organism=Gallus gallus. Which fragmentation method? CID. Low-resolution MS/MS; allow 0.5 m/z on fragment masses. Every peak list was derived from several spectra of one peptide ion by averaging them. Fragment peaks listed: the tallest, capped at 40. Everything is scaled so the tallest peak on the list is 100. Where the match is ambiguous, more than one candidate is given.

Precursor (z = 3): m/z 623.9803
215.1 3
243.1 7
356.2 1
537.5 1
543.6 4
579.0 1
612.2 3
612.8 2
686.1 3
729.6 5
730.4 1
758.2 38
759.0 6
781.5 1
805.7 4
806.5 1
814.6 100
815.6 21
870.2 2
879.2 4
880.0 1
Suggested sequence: LEIGSVDC[+57.0215]SKYPSTVSK (prob. 90%)
Modified residues: carbamidomethylation on C8
Chemical formula: C80H132N20O29S
Theoretical neutral mass: 1868.9190 Da
Matched intensity: 78%
Cleavages seen: 5 of 16
Protein: Ovoinhibitor (SPINK5, P10184)
Protein positions: 197-213
Taxon: Gallus gallus
Stretches of unproven order: V6-K17
Ions assigned: 686.1 (y12(2+)), 729.6 (y13(2+) +S), 758.2 (y14(2+) +G), 814.6 (y15(2+) +I), 543.6 (y15(3+)), 879.2 (y16(2+) +E), 243.1 (b2 +LE), 356.2 (b3 +I), 215.1 (a2)